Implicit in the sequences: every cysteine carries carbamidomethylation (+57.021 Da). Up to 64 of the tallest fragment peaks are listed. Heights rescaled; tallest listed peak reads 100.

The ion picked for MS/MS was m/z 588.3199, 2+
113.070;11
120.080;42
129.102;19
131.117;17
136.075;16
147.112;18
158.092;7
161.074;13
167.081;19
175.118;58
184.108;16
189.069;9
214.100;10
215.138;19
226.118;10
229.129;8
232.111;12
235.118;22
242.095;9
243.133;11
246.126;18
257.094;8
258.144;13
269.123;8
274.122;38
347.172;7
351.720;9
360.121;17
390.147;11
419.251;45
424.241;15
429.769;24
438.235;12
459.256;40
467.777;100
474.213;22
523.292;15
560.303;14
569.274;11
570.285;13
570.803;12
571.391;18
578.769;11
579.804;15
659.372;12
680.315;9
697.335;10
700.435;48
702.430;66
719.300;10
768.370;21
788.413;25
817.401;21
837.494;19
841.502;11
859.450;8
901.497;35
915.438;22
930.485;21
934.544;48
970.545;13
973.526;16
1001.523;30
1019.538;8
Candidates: {"GMERPFVLAR": "near certain"}
Explained intensity: 30%
Cleavages seen: 6 of 9
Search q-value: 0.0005
Taxon: Homo sapiens
Observed mass: 1174.625 Da
Specificity: one end was not made by the enzyme
Order taken from the database: G1-M2, P5-V7
Peaks accounted for: 120.080 [imm. F], 158.092 [y1-NH3], 161.074 [a2], 175.118 [y1], 189.069 [b2], 229.129 [y2-NH3], 351.720 [y6++], 429.769 [y7++], 474.213 [b4], 579.804 [precursor-NH3++], 702.430 [y6], 817.401 [b7], 841.502 [y7-NH3], 930.485 [b8], 970.545 [y8-NH3], 973.526 [a9], 1001.523 [b9]

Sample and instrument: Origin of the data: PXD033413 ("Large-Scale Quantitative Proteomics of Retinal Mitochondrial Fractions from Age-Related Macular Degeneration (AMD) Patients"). The sample comes from Homo sapiens. Sample details: material: retinal pigment epithelium, organelle-enriched fraction; clinical group: early AMD (Minnesota Grading System stage 2). The protease used was trypsin. Analysis was carried out on Orbitrap Fusion Lumos.